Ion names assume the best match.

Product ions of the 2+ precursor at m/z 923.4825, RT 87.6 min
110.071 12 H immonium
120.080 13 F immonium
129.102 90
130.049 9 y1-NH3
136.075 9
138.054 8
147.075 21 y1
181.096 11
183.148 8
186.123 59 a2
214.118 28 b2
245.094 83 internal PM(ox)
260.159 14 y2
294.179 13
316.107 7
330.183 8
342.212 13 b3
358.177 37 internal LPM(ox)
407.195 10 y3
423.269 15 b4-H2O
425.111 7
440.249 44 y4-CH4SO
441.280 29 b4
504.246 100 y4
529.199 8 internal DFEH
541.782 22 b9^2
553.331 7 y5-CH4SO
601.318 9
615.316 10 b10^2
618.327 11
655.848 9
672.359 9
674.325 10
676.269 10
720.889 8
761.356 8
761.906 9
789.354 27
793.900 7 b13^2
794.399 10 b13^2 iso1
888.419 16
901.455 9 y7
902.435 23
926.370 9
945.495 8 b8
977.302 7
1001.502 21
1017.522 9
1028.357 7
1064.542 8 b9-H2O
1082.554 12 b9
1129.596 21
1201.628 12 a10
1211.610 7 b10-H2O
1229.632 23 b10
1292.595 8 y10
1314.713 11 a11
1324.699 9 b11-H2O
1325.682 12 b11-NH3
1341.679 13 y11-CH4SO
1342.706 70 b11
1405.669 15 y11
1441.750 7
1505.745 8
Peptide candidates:
1. NVKVLDFEHFLPM(ox)LQ | 99%
Modifications: oxidation on M13; Elemental formula: C86H132N20O23S; Theoretical neutral mass: 1844.9495 Da; Explained intensity: 66%; Backbone bonds with an ion: 11 of 14; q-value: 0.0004; From protein: Myosin light polypeptide 6 (MYL6, P60660); Residues: 61-75; Protein's organism: Homo sapiens

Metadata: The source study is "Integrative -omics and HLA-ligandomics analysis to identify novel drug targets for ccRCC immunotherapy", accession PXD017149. The analysed material came from Homo sapiens. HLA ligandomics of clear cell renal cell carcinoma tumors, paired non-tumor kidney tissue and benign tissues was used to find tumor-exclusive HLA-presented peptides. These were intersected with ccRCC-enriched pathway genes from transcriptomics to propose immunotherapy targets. Recorded for this sample: material: tumor tissue; clinical group: clear cell renal cell carcinoma; extract: HLA class II peptides (Tü39 and L243 immunoprecipitation). The workflow contained no protease digestion step. Fragmentation was carried out by HCD, with LTQ Orbitrap as the instrument.